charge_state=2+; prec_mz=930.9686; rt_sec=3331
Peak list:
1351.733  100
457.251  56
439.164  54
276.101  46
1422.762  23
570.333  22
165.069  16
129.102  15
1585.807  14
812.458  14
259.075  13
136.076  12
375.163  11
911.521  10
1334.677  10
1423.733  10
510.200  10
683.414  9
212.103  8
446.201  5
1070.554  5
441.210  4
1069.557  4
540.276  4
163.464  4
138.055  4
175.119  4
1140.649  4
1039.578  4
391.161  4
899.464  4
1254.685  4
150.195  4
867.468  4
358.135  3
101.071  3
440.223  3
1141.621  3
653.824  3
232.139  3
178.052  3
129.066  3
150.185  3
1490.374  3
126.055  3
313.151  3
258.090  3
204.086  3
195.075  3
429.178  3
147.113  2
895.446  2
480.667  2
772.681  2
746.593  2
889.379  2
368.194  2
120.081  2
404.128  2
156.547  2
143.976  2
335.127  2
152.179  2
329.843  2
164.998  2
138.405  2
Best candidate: M[Oxidation]QYAPNTQVEILPQGR (firm)
PTMs: oxidation on M1 | Molecular formula: C80H129N23O26S | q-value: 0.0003 | Protein: Macrophage-capping protein (A0A480LDN1) | Location: 321-336 | Residues the ladder does not order: M1-Q2, P13-Q14
Identified fragments:
- imm Q, 101.07
- imm Y, 136.08
- y1, 175.12
- b2-CH4SO, 212.10
- y2, 232.14
- b2-H2O, 258.09
- b2-NH3, 259.08
- b2, 276.10
- PNT internal, 313.15
- b3-CH4SO, 375.16
- b3, 439.16
- y4-NH3, 440.22
- PNTQ internal, 441.21
- b4-CH4SO, 446.20
- y4, 457.25
- b4, 510.20
- PNTQV internal, 540.28
- y5, 570.33
- y6, 683.41
- y7, 812.46
- y8, 911.52
- y9, 1039.58
- y10, 1140.65
- y11, 1254.69
- y12, 1351.73
- y13, 1422.76
- y14, 1585.81

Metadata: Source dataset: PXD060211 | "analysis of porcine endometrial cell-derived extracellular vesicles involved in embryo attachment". In terms of species, the sample is from Sus scrofa domesticus. The study asks how hormone treatment of primary porcine endometrial cells changes the protein cargo of their secreted extracellular vesicles and their effect on embryo attachment. Vesicles from untreated cells and from cells treated with diestrus-like estradiol plus progesterone were compared by proteomics, with three biological replicates per group. Sample conditions: strain: primary endometrial cells; material: extracellular vesicles from cell culture medium; medium: DMEM without fetal bovine serum. The digest was prepared with trypsin. Instrument for these spectra: Q Exactive.